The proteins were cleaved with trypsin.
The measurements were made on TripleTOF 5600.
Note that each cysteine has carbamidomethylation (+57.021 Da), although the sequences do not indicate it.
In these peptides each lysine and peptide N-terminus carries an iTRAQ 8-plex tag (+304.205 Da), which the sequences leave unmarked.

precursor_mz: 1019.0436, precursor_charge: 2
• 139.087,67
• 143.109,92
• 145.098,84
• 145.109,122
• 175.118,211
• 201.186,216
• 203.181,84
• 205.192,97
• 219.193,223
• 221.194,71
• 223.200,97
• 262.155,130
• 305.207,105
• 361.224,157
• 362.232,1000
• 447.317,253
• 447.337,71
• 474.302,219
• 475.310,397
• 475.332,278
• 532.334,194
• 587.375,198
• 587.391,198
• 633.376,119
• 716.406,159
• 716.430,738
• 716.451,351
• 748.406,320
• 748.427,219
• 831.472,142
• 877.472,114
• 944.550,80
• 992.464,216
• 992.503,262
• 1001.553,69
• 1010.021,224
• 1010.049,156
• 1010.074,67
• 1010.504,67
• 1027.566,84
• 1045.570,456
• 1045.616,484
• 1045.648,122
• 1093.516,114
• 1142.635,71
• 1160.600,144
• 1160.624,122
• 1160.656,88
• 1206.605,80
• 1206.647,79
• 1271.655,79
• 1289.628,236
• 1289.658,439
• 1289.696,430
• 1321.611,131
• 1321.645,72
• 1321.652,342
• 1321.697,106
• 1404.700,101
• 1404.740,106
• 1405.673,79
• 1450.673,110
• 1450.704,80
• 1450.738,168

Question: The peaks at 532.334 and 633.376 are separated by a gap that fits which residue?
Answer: The residue matching the gap of 101.042 is threonine (T), residue mass 101.048.

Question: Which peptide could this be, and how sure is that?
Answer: GLGTDEDTLDEILVSR 0.99

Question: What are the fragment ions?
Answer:
m/z 175.118: y1
m/z 262.155: y2
m/z 361.224: y3
m/z 362.232: b1
m/z 447.317: a2
m/z 474.302: y4
m/z 475.310: b2
m/z 532.334: b3
m/z 587.391: y5
m/z 633.376: b4
m/z 716.430: y6
m/z 748.406: b5
m/z 831.472: y7
m/z 877.472: b6
m/z 944.550: y8
m/z 992.503: b7
m/z 1010.021: precursor-H2O^2
m/z 1010.504: precursor-NH3^2
m/z 1027.566: y9-H2O
m/z 1045.570: y9
m/z 1093.516: b8
m/z 1160.624: y10
m/z 1206.605: b9
m/z 1271.655: y11-H2O
m/z 1289.658: y11
m/z 1321.645: b10
m/z 1404.700: y12
m/z 1450.673: b11

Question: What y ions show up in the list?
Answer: y1, y2, y3, y4, y5, y6, y7, y8, y9, y10, y11 and y12.

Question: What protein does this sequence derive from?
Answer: Annexin (ANXA1, A0ABI7YAP7), residues 148 to 163; the same sequence is also encoded elsewhere (other genes: 1).

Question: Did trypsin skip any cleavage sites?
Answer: The peptide contains none.